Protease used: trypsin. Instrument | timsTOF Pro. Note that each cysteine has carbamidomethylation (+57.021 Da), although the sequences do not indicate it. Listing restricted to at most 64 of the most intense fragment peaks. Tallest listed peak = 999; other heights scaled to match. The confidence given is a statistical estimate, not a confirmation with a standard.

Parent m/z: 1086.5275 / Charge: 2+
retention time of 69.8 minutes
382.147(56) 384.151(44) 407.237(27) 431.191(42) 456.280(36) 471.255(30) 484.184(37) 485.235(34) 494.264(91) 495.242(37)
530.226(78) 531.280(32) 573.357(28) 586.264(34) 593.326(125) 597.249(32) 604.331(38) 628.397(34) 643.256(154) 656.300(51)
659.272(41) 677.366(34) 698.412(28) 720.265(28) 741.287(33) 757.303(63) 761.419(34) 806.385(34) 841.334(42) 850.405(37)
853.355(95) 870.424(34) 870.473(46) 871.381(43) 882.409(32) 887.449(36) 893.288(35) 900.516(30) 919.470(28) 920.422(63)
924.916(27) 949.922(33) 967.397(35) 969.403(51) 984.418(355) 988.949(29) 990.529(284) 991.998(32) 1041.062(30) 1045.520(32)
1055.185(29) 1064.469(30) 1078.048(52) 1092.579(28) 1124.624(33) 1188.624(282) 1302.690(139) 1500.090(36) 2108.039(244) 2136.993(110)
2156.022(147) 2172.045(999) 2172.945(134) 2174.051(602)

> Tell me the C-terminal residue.
Lysine, K.

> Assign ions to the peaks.
| m/z | ion |
|---|---|
| 407.24 | y_3 +LM[Oxidation]K |
| 494.26 | y_4 +S |
| 593.33 | y_5 +V |
| 990.53 | y_9 |
| 1188.62 | y_11 +PT |
| 1302.69 | y_12 +N |
| 382.15 | b_3 +FSM[Oxidation] |
| 643.26 | b_5 +FN |
| 757.30 | b_6 +N |
| 984.42 | b_8 +LN |
| 761.42 | y_7-H2O |
| 887.45 | y_16-NH3++ |
| 806.39 | b_7-CH4SO |
| 853.36 | b_7-NH3 |
| 920.42 | b_8-CH4SO |
| 967.40 | b_8-NH3 |
| 1064.47 | b_9-NH3 |
| 2172.05 | parent |

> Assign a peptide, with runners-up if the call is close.
- FSM[Oxidation]FNNLNPTPNSVVSLM[Oxidation]K (99%)

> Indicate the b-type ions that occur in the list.
b3, b5, b6 and b8.

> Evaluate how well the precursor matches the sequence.
Compared with the calculated m/z (1086.5268), the error amounts to +0.6 ppm.

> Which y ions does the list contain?
y3, y4, y5, y9, y11 and y12.

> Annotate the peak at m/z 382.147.
m/z 382.147 is labelled b_3, which refers to the first 3 residues (FSM), charge 1+.